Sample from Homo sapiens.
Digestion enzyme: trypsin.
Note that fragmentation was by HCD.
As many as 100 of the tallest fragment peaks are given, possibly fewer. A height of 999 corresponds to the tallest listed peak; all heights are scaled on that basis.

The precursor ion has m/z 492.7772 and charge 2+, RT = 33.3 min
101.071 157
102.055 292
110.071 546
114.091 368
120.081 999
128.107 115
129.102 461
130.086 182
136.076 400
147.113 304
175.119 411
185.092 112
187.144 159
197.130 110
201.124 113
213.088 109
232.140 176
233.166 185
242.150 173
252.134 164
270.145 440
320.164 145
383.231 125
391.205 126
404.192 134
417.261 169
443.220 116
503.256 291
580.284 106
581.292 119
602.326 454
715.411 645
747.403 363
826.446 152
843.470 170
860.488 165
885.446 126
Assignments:
175.119	y1
232.140	y2
404.192	y4
503.256	y5
252.134	y5²⁺
602.326	y6
715.411	y7
843.470	y8
270.145	b2
383.231	b3
826.446	y8-NH3
114.091	a1
242.150	a2
101.071	imm. Q
Potential peptides:
  (ac)-VQLVVGDGR: 99%
Modifications: acetylation on the N-terminus
Chemical formula: C42H73N13O14
Monoisotopic mass: 983.5400 Da
Error: -0.1 ppm
Cleavages seen: 7 of 8
Protein's organism: Homo sapiens
Residues the ladder does not order: G6-D7